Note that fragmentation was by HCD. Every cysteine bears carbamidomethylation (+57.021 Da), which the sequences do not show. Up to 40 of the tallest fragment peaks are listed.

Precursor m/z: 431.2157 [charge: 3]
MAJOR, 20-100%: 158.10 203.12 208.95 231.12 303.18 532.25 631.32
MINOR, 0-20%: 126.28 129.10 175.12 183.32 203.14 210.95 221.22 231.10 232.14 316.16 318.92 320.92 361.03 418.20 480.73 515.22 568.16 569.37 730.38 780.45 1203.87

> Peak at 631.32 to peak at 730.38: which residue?
The gap comes to 99.06. The residue that fits is valine (V), residue mass 99.07.

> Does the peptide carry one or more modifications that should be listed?
No modification to report.

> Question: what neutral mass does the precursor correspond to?
1290.625 Da, i.e. (m/z − 1.00728) × 3.

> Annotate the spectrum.
175.12: y1 +R
232.14: y2 +G
303.18: y3 +A
418.20: y4 +D
532.25: y5 +N
631.32: y6 +V
316.16: y6^2
730.38: y7 +V
515.22: y5-NH3
203.12: internal MV-CO
231.12: internal MV

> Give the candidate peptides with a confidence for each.
1. WPFMVVNDAGR, 0.99

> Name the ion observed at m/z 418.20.
m/z 418.20 corresponds to y4, i.e. the last 4 residues (DAGR), charge 1+.

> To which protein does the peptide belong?
Heat shock cognate 71 kDa protein (HSPA8, P11142), residues 90 to 100.

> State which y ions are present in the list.
y1, y2, y3, y4, y5, y6 and y7.

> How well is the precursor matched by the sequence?
Theoretical m/z 431.2133; mass error +5.7 ppm.